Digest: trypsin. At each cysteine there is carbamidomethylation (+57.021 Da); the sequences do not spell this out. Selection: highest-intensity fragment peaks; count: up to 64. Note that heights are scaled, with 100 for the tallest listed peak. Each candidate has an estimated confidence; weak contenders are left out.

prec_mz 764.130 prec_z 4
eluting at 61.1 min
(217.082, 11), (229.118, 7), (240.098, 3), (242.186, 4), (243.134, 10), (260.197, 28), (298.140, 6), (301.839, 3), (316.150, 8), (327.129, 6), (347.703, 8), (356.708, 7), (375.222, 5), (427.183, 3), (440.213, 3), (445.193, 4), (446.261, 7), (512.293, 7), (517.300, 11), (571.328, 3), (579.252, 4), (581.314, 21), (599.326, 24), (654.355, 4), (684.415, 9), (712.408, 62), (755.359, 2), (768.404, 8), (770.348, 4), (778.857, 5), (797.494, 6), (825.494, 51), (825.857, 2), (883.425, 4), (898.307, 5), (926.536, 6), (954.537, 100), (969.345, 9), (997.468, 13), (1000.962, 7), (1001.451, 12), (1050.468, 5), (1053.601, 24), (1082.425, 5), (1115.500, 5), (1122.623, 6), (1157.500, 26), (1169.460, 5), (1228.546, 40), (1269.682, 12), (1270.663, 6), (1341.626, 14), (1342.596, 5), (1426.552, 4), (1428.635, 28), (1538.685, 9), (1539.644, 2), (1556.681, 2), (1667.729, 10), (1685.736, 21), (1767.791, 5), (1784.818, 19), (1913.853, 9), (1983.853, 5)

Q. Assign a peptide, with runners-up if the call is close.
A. RVGAQSLLEVSEVEQSLACNDNHAADLK
Confidence: 0.99

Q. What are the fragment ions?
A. 217.082 [int SE], 229.118 [int EV], 242.186 [y2-H2O], 243.134 [int LE], 260.197 [y2], 298.140 [int EVS-H2O], 316.150 [int EVS], 347.703 [b7-H2O^2+], 356.708 [b7^2+], 375.222 [y3], 445.193 [int EVSE], 446.261 [y4], 512.293 [b5], 517.300 [y5], 571.328 [a6], 579.252 [y10^2+], 581.314 [b6-H2O], 599.326 [b6], 654.355 [y6], 684.415 [a7], 712.408 [b7], 768.404 [y7], 770.348 [y14-NH3^2+], 778.857 [y14^2+], 797.494 [a8], 825.494 [b8], 883.425 [y8], 926.536 [a9], 954.537 [b9], 997.468 [y9], 1000.962 [y18^2+], 1053.601 [b10], 1122.623 [b11-H2O], 1157.500 [y10], 1228.546 [y11], 1269.682 [b12], 1341.626 [y12], 1428.635 [y13], 1538.685 [y14-H2O], 1667.729 [y15-H2O], 1685.736 [y15], 1767.791 [y16-NH3], 1784.818 [y16], 1913.853 [y17], 1983.853 [y18-NH3]

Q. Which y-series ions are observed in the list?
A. y2, y3, y4, y5, y6, y7, y8, y9, y10, y11, y12, y13, y14, y15, y16, y17 and y18.

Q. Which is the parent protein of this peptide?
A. Vacuolar protein sorting-associated protein 45 (SMACR_05365, A0A8S8ZLG8), residues 355 to 382.

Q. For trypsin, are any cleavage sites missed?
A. Missed sites: 1, after R1.

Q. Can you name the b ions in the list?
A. b5, b6, b7, b8, b9, b10 and b12.